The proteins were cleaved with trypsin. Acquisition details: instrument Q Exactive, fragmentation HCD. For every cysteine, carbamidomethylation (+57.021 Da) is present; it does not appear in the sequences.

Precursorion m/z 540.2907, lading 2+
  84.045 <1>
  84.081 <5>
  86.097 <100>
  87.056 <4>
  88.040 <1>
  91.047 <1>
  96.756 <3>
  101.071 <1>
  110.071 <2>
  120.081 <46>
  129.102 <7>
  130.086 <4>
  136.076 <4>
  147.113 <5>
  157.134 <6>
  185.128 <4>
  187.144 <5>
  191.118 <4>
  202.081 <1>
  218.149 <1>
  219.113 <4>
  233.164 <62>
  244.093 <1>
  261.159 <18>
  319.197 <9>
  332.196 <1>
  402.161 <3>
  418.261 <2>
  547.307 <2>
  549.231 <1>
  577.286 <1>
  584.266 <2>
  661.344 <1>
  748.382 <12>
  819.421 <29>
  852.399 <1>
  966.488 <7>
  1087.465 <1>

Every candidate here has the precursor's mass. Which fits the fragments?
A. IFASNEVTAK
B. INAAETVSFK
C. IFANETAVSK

Result: A, IFASNEVTAK. Matched b and y ions stand at 11 for A, 2 for B and 6 for C.

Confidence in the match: 99%
Fragment assignments: imm. L/I 86.097 | a2 233.164 | imm. F 120.081 | y8 819.421 | b2 261.159 | y7 748.382 | y3 319.197 | y9 966.488 | y1-H2O 129.102 | imm. K-NH3 84.081 | y1 147.113 | imm. N 87.056 | int FA 219.113 | int FA-CO 191.118 | y1-NH3 130.086 | int ASNE 402.161 | y5 547.307 | y4 418.261 | imm. E-H2O 84.045 | int NE 244.093 | b3 332.196 | int SN 202.081 | y2 218.149 | y6 661.344